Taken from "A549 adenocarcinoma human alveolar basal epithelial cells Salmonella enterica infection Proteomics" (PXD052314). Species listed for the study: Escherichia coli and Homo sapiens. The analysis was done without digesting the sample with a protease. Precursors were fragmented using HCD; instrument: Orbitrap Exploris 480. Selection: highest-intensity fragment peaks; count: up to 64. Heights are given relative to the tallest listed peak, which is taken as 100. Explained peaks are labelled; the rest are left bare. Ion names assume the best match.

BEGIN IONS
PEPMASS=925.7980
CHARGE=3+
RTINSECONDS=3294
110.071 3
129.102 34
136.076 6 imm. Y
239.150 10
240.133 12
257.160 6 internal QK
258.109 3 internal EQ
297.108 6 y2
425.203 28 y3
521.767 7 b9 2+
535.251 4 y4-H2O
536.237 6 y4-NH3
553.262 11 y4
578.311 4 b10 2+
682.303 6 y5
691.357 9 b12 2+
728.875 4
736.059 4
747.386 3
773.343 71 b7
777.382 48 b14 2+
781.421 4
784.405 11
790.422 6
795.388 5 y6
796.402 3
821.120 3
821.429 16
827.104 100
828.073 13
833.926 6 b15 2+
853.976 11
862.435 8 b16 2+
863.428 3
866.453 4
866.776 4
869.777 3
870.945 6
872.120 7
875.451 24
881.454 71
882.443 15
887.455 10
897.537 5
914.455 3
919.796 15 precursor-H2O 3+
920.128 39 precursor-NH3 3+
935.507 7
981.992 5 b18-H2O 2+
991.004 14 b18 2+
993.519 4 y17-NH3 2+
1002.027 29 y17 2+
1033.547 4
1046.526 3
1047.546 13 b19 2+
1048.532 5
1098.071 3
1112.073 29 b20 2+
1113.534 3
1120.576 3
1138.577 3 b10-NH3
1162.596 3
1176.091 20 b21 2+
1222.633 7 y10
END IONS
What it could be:
1) SGEVREDLRLPEGDLGKEIEQKYD - almost certain, 99%
Mods: none
Molecular formula: C118H191N33O44
Error: -0.0 ppm
Matched intensity: 49%
Bonds covered: 12 of 23
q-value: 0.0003
Organism: Homo sapiens